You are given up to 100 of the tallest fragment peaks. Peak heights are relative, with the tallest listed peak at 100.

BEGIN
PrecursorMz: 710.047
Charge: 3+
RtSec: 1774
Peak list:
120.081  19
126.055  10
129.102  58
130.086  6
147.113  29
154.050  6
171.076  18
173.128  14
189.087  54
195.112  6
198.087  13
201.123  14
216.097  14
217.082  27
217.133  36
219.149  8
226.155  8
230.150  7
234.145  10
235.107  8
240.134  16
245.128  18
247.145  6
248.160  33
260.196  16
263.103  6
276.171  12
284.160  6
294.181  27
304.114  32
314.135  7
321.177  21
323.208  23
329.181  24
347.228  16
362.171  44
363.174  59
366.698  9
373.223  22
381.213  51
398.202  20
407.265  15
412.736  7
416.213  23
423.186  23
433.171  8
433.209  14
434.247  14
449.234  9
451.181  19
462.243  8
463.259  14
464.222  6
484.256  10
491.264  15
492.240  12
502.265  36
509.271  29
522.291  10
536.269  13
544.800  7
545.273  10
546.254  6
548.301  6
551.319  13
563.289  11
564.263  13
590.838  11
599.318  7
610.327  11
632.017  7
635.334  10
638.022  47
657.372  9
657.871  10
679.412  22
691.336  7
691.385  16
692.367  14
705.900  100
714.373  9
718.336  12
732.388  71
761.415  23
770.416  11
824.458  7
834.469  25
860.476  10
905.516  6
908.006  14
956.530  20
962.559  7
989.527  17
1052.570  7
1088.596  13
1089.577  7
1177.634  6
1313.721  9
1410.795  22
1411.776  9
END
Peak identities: 147.113 -> y1; 234.145 -> y2; 321.177 -> y3; 449.234 -> y4; 548.301 -> y5; 635.334 -> y6; 732.388 -> y7; 366.698 -> y7²⁺; 860.476 -> y8; 989.527 -> y9; 1088.596 -> y10; 544.800 -> y10²⁺; 657.372 -> y12²⁺; 1410.795 -> y13; 705.900 -> y13²⁺; 770.416 -> y14²⁺; 834.469 -> y15²⁺; 908.006 -> y16²⁺; 956.530 -> y17²⁺; 638.022 -> y17³⁺; 217.082 -> b2; 314.135 -> b3; 718.336 -> b6; 129.102 -> y1-H2O; 130.086 -> y1-NH3; 714.373 -> y7-H2O; 761.415 -> y14-H2O²⁺; 189.087 -> a2; 284.160 -> PSV internal; 323.208 -> PPK internal; 373.223 -> PFK internal; 502.265 -> EPFK internal; 551.319 -> PPKVE internal; 599.318 -> PFKEP internal; 679.412 -> PPKVEK internal; 120.081 -> imm F; 657.871 -> y12²⁺+i
Suggested sequence: SEPFKEPPKVEKPSVQSSK (99%)
Chemical formula: C95H154N24O31 | Calculated mass: 2127.1212 Da | Protein match: Microtubule-associated protein 6 (MAP6, Q96JE9) | Protein positions: 365-383 | Protein's organism: Homo sapiens | Measured neutral mass: 2127.119 Da | Order not fixed by the main ion series: S1-E2, P8-K9

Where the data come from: Sampled organism(s): Homo sapiens. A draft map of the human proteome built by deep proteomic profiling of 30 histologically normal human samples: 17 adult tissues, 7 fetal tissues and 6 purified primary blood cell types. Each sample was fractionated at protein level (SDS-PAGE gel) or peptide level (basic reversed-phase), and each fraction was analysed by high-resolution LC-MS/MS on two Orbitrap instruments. Experimental condition: clinical group: histologically normal; time: adult; material: retina; extract: basic reversed-phase peptide fractionation; method: basic reversed-phase fractionation, LTQ Orbitrap Elite; fraction: 24. Fragmented using HCD.